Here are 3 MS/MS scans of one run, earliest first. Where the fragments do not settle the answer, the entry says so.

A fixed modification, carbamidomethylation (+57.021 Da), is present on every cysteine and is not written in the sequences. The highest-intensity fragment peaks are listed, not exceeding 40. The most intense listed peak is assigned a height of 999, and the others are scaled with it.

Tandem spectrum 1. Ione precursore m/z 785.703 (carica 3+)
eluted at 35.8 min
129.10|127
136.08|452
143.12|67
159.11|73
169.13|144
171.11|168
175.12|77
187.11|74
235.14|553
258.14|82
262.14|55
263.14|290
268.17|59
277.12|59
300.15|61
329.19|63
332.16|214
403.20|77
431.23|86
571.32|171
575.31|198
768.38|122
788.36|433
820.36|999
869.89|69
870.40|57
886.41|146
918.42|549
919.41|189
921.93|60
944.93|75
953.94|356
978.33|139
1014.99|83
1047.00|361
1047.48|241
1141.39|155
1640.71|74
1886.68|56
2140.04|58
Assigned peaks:
immonium Y: 136.08
internal VA-CO: 143.12
internal VS-CO: 159.11
internal VA: 171.11
y1: 175.12
internal VS: 187.11
a2: 235.14
internal KE: 258.14
b2: 263.14
internal VAP: 268.17
b3-H2O: 332.16
b4-H2O: 431.23
y15-CH4SO(2+): 788.36
y15(2+): 820.36
y16(2+): 869.89
y17(2+): 918.42
y18-CH4SO(2+): 921.93
y18-H2O(2+): 944.93
y18(2+): 953.94
y20-CH4SO(2+): 1014.99
y20(2+): 1047.00
First choice: YVSVAPVPDTMGKEM(ox)GSQEGTR (70%); else YVSVAPVPDTM(ox)GKEMGSQEGTR (20%)
Taxon: Homo sapiens

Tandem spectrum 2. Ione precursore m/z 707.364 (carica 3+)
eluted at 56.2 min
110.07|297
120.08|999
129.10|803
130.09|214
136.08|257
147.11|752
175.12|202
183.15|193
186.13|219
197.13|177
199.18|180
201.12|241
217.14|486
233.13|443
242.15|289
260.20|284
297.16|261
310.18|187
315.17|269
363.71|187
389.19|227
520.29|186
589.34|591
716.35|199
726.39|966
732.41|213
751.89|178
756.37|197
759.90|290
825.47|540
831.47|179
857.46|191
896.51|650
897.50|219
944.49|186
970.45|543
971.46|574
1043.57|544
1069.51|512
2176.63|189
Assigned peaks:
immonium H: 110.07
immonium F: 120.08
y1-H2O: 129.10
y1-NH3: 130.09
y1: 147.11
a2: 217.14
internal QL: 242.15
y2: 260.20
y6(2+): 363.71
y5: 589.34
y6: 726.39
y13(2+): 751.89
y7: 825.47
y8: 896.51
y9: 1043.57
First choice: MLQ(deam)LMTINMFAVHNSQLK (75%); else MLQLMTIN(deam)MFAVHNSQLK (10%)
Taxon: Homo sapiens

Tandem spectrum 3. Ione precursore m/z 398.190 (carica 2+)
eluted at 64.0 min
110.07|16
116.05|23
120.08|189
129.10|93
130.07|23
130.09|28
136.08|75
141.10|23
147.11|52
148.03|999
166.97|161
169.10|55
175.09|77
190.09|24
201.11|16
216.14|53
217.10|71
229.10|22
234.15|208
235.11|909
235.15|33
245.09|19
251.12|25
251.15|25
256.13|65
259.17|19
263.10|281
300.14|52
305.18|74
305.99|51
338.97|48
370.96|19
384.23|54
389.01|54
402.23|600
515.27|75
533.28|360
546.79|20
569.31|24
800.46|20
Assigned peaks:
immonium F: 120.08
y1-H2O: 129.10
y1-NH3: 130.09
internal PA-CO: 141.10
y1: 147.11
internal PA: 169.10
internal MP-CO: 201.11
y2-H2O: 216.14
internal MP: 229.10
y2: 234.15
a2: 235.11
b2-H2O: 245.09
internal PAS: 256.13
b2: 263.10
internal MPA: 300.14
y3: 305.18
y4-H2O: 384.23
y4: 402.23
y5-H2O: 515.27
y5: 533.28
First choice: DFMPASK (99%)
Molecular formula: C35H54N8O11S; Taxon: Homo sapiens; Order taken from the database: D1-F2

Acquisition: Derived from Homo sapiens. Enzyme used for proteolysis: trypsin. Fragmented by HCD.